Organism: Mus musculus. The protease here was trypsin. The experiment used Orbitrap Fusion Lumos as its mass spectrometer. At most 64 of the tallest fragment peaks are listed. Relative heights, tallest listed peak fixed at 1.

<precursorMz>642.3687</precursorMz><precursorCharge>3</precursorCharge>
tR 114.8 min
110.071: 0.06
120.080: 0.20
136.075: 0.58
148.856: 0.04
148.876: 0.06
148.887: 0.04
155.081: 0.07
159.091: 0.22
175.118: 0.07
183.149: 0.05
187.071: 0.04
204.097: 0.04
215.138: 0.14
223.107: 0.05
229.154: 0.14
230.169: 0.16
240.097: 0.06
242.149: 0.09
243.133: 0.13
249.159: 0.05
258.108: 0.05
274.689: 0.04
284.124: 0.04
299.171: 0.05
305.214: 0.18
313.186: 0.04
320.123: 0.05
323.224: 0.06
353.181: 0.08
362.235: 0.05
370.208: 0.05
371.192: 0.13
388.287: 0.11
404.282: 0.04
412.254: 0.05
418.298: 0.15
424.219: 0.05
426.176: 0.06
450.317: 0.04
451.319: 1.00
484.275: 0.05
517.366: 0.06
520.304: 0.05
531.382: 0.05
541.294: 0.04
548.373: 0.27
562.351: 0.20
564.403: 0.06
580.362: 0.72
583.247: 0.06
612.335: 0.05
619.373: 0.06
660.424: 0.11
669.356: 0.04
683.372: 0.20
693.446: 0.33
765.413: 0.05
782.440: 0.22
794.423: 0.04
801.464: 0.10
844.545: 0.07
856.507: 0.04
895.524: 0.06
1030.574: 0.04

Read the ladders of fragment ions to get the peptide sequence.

The precursor appears at m/z 642.3687 with charge 3+; its neutral mass is 1924.084 Da.

y ladder, starting at 19.018 for water plus a proton, read from the C-terminus:
y1 451.319: +432.301 = K(+304.21)
y2 580.362: +129.043 = E
y3 693.446: +113.084 = L/I
y4 856.507: +163.061 = Y
y6 1030.574: +174.067 = perhaps S + S
Beyond the last y ion, up to the whole peptide (MH+): 894.52 = an unassigned stretch

From a start of one proton (1.007), the b ions read from the N-terminal end:
b2 243.133: +242.126 = possibly E + L/I
b3 371.192: +128.059 = Q
b4 484.275: +113.083 = L/I
b5 612.335: +128.060 = Q
b6 683.372: +71.037 = A
b7 782.440: +99.068 = V
b8 895.524: +113.084 = L/I

From these steps alone: (242.126 Da)QLQAVL(174.067 Da)YLEK(tmtpro). I and L are not distinguished.

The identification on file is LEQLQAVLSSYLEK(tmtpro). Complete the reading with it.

LE weighs 242.127, for the gap of 242.126.
SS weighs 174.064, for the gap of 174.067.
Total: 1924.084 Da calculated, 1924.084 Da from the precursor.

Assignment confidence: near certain
Matched peaks: y1 451.319; y2 580.362; y3 693.446; y4 856.507; y6 1030.574; b2 243.133; b3 371.192; b4 484.275; b5 612.335; b6 683.372; b7 782.440; b8 895.524; y2-H2O 562.351; b3-H2O 353.181; b7-NH3 765.413; a2 215.138; int(EQ-H2O) 240.097; int(QL) 242.149; int(EQ) 258.108; int(QAV) 299.171; int(LQA) 313.186; int(QLQ) 370.208; int(LQAV) 412.254; imm. Y 136.075; intact tag 305.214